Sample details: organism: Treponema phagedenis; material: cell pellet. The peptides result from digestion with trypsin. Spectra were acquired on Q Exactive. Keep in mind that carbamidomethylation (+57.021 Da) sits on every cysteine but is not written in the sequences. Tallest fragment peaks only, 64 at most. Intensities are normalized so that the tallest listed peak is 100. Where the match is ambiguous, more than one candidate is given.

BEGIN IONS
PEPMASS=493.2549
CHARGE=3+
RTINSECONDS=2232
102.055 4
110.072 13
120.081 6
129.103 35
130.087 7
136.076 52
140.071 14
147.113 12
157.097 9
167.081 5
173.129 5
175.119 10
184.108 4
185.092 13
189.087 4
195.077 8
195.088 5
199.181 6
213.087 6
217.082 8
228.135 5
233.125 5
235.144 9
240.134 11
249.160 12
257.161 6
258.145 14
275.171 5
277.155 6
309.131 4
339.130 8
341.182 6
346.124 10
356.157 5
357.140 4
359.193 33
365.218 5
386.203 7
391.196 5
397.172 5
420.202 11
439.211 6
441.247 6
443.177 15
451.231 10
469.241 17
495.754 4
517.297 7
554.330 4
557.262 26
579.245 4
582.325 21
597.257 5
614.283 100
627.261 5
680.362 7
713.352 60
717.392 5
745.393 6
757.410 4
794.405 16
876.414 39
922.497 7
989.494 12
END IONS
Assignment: PSEEIKNYLEQK
Assignment confidence: very high
Alternative assignments: none close
PTMs: none; Molecular formula: C65H104N16O23; Theoretical neutral mass: 1476.7460 Da; Explained intensity: 30%; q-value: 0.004; Observed mass: 1476.743 Da; Order taken from the database: P1-S2, L9-E10
Peaks accounted for: 102.06 immonium E, 129.10 y1-H2O+, 130.09 y1-NH3+, 136.08 immonium Y, 147.11 y1+, 157.10 a2+, 167.08 b2-H2O+, 185.09 b2+, 257.16 y2-H2O+, 258.15 y2-NH3+, 275.17 y2+, 346.12 internal SEE, 386.20 y3-H2O+, 391.20 internal NYL, 443.18 b4+, 517.30 y4+, 680.36 y5+, 794.41 y6+, 922.50 y7+